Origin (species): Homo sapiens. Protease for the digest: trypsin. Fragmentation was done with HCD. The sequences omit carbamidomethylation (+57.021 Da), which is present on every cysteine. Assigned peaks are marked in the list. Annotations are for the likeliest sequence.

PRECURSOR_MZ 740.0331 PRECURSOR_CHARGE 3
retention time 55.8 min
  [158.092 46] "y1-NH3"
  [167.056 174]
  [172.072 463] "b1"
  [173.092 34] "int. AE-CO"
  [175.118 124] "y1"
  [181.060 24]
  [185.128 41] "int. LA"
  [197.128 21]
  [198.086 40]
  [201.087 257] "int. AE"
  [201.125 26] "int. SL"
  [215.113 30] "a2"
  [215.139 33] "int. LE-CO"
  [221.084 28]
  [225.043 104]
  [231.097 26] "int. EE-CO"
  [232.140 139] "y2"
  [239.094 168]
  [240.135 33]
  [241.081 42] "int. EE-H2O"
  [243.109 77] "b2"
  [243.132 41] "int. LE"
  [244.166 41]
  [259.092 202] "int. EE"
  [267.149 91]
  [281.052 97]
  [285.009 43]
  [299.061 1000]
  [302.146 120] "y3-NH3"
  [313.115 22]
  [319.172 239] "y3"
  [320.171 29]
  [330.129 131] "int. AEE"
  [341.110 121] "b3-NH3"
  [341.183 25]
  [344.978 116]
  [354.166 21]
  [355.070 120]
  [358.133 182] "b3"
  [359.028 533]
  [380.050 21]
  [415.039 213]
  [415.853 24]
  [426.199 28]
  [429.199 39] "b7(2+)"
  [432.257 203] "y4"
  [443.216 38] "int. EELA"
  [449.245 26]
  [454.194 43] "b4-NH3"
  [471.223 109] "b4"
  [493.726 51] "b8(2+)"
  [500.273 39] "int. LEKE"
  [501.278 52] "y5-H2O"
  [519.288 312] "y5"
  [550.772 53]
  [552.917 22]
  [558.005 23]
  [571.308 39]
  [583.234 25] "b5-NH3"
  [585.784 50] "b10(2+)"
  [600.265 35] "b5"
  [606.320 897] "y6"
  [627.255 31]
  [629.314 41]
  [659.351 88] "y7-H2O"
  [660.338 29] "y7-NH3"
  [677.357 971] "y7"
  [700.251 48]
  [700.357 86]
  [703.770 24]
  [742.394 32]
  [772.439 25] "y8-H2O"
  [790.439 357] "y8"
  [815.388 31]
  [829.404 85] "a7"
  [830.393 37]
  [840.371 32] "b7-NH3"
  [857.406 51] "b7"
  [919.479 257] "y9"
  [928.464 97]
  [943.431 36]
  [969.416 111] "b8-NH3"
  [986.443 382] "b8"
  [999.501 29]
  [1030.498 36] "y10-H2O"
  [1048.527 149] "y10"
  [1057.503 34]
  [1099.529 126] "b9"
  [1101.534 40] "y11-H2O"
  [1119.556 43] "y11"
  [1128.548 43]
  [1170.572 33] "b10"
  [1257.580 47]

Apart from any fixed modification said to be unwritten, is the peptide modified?
Yes, carbamylation on the N-terminus.

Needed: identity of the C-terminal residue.
That is arginine (R).

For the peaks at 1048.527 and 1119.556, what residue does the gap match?
It works out to 71.029, which fits alanine (A) (residue mass 71.037).

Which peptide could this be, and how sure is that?
[+43.0058]-QADLEKEELAEELASSLSGR (confidence 0.99)

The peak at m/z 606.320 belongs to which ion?
That's y6 at m/z 606.320, in other words the last 6 residues (SSLSGR), charge 1+.

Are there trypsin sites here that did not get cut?
1 left uncut: after K6.

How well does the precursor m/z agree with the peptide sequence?
The calculated m/z is 740.0326, so the error is +0.6 ppm.